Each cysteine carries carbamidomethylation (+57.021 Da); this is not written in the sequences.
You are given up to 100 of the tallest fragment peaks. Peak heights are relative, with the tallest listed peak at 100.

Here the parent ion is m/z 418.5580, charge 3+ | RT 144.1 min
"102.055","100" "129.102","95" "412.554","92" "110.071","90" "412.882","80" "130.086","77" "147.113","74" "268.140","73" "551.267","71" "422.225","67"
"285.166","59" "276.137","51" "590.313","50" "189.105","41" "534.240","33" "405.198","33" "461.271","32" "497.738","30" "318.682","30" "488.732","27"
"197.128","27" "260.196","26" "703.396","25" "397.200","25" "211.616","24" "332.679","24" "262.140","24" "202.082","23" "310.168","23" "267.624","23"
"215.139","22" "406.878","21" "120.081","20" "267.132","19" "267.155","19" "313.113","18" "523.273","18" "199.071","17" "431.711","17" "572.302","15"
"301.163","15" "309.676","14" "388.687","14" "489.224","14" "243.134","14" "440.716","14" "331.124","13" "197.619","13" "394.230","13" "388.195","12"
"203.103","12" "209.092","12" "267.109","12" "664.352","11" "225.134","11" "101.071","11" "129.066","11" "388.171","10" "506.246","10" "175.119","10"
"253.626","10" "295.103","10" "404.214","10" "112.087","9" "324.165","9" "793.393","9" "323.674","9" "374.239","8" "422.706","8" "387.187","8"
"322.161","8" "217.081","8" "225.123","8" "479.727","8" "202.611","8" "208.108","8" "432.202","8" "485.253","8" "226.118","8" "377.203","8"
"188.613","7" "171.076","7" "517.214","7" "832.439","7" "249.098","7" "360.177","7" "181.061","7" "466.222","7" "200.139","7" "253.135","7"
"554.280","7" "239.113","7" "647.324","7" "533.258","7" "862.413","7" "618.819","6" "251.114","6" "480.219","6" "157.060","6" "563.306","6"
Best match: QRHEIESNLK
Match probability: 0.99
Mods: none
Molecular formula: C52H88N18O18
Calculated mass: 1252.6524 Da
Bond coverage: 9 of 9
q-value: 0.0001
Explained peaks: imm(E) at 102.055, y1-H2O at 129.102, precursor-H2O^3 at 412.554, imm(H) at 110.071, precursor-NH3^3 at 412.882, y1-NH3 at 130.086, y1 at 147.113, b2-NH3 at 268.140, b4 at 551.267, b3 at 422.225, b2 at 285.166, b4^2 at 276.137, y5 at 590.313, b4-NH3 at 534.240, b3-NH3 at 405.198, y4 at 461.271, b8^2 at 497.738, b8-H2O^2 at 488.732, y2 at 260.196, y6 at 703.396, b6^2 at 397.200, b3^2 at 211.616, b5^2 at 332.679, internal SN at 202.082, b4-NH3^2 at 267.624, internal EI-CO at 215.139, b4-H2O^2 at 267.132, b2-H2O at 267.155, internal ESN-H2O at 313.113, a4 at 523.273, internal ES-H2O at 199.071, b7-H2O^2 at 431.711, y5-H2O at 572.302, b6-NH3^2 at 388.687, b8-NH3^2 at 489.224, internal EI at 243.134, b7^2 at 440.716, internal ESN at 331.124, a3 at 394.230, b6-H2O^2 at 388.195, b3-NH3^2 at 203.103, internal HE at 267.109, b5 at 664.352, a1 at 101.071, b3-H2O at 404.214, imm(R-NH3) at 112.087, b5-NH3^2 at 324.165, b6 at 793.393, b5-H2O^2 at 323.674, y3 at 374.239, internal ES at 217.081, internal EI-H2O at 225.123, b3-H2O^2 at 202.611, b7-NH3^2 at 432.202, y8^2 at 485.253, y7 at 832.439, internal HE-H2O at 249.098, b9^2 at 554.280, internal HE-CO at 239.113, b5-NH3 at 647.324, b4-H2O at 533.258, b7-H2O at 862.413, y9^2 at 563.306

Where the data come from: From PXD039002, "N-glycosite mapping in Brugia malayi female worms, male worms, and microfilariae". Origin (species): Brugia malayi. Experimental condition: material: whole worms; time: adult male; treatment: PNGase F deglycosylation in 18O water; extract: total tryptic peptides (no enrichment). Digested with trypsin. Source instrument: Q Exactive.